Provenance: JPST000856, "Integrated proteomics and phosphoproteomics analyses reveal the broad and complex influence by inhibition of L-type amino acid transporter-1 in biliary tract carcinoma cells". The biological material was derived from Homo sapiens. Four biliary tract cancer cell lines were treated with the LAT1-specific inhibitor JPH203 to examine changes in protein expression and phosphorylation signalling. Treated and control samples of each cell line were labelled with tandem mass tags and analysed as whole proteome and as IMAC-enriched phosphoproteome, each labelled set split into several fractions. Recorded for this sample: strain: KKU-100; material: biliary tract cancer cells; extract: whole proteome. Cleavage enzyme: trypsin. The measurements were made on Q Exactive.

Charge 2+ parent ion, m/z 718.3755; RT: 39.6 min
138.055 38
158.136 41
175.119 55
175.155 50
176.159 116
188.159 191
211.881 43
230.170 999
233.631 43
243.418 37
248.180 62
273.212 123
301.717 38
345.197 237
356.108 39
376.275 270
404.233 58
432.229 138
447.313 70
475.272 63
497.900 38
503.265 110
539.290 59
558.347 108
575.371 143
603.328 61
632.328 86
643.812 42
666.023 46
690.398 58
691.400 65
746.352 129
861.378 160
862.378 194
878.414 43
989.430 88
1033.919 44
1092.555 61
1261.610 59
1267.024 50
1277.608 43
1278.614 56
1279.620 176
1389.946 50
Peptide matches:
- (tmt)-DSAQDDQAK(tmt) - 99%
Chemical formula: C53[13C]8H100N14[15N]2O23; Monoisotopic mass: 1434.7356 Da; Mass error: +0.6 ppm; Matched intensity: 56%; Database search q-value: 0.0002; Taxon: Homo sapiens
Peak annotations: y1 376.275, y2 447.313, y3 575.371, y4 690.398, b1 345.197, b2 432.229, b3 503.265, b5 746.352, b6 861.378, b7 989.430, y3-NH3 558.347, a2 404.233, a3 475.272, whole tag 230.170